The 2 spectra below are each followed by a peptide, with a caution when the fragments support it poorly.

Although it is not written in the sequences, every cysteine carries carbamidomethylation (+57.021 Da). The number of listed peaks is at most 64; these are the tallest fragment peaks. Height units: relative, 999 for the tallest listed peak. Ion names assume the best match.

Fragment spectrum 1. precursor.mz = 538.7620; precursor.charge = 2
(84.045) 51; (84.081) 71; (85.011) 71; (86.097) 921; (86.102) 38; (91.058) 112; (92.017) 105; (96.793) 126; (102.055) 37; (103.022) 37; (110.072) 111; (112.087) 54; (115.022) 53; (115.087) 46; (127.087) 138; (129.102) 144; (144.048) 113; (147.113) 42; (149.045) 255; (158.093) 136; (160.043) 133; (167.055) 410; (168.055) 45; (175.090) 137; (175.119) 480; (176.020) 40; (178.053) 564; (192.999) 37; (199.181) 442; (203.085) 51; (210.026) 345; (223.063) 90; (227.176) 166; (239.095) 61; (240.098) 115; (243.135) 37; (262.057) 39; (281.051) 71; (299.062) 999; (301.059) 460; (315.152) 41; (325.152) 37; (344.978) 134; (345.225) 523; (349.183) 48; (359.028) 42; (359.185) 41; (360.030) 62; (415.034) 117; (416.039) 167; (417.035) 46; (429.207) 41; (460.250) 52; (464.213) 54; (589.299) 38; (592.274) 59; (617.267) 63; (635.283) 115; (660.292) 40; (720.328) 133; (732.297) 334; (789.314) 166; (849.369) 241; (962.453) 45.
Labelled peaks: 175.119: y1, 345.225: y3, 460.250: y4, 589.299: y5, 203.085: b2, 359.185: b3, 617.267: b5, 732.297: b6, 789.314: b7, 158.093: y1-NH3, 429.207: y7-NH3^2+, 175.090: a2, 84.045: immonium E-H2O, 86.097: immonium L/I, 102.055: immonium E, 112.087: immonium R-NH3
First choice: AMREEN[Deamidated]GLR, very strong, 99%
Mass error: +1.3 ppm

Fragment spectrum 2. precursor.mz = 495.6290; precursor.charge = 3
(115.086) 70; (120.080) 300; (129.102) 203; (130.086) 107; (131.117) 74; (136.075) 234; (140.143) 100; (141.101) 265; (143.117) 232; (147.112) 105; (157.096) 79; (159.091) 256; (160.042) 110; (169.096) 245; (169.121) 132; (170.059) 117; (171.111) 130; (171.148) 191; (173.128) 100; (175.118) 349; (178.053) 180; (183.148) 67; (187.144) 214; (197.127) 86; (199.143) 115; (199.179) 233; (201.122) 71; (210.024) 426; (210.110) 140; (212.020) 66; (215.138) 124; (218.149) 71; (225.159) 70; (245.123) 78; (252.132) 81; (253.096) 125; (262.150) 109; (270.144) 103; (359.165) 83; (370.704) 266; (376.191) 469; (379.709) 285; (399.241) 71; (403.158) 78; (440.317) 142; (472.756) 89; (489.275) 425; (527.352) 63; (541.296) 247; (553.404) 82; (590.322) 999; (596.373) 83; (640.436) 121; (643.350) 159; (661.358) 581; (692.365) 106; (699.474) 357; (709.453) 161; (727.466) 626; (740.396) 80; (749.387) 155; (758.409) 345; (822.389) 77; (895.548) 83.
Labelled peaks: 147.112: y1, 596.373: b6, 709.453: b7, 129.102: y1-H2O, 130.086: y1-NH3, 758.409: y8-NH3, 379.709: y8-NH3^2+, 199.179: a2
First choice: LLGAQLLSGGLINSK with an M+1 precursor, very weak, 25%; or anything else, moderate, 75%

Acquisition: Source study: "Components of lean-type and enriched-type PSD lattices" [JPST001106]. Synaptic plasma membrane treated with octylglucoside; chloroform/methanol precipitation; MPEX PTS-soluble and insoluble fractions; reduction, alkylation, trypsin digestion; C18 cleanup; Easy nLC1000 with Q Exactive Plus; Mascot search against rat SwissProt. Protein digestion was performed with trypsin. Peptides were fragmented with HCD.